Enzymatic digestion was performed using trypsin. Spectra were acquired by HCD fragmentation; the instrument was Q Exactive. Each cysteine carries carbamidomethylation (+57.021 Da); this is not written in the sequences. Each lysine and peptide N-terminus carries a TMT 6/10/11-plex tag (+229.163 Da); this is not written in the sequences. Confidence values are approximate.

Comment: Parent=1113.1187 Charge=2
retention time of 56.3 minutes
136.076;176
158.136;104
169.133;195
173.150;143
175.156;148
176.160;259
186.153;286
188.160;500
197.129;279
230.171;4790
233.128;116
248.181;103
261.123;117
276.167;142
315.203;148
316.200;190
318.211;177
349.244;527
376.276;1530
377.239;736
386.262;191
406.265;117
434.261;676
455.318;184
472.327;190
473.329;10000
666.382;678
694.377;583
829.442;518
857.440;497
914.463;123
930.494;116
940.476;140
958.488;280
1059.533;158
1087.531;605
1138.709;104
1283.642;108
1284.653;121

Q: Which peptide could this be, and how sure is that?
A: FGPYYTEPVIAGLDPK, probability 0.99

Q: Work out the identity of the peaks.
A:
y1: 376.28
y2: 473.33
y9: 1138.71
b1: 377.24
b2: 434.26
b4: 694.38
b5: 857.44
b6: 958.49
b7: 1087.53
b9: 1283.64
y2-H2O: 455.32
b6-H2O: 940.48
a1: 349.24
a2: 406.27
a4: 666.38
a5: 829.44
a6: 930.49
a7: 1059.53
internal PV-CO: 169.13
internal PV: 197.13
internal PY-CO: 233.13
internal PY: 261.12
immonium Y: 136.08
intact tag: 230.17
b9 isotope: 1284.65

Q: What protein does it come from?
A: Proteasome subunit beta type-3 (Psmb3, Q9R1P1), residues 100 to 115.

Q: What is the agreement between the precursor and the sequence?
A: Since the calculated m/z is 1113.1166, the error works out to +1.9 ppm.

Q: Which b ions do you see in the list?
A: b1, b2, b4, b5, b6, b7 and b9.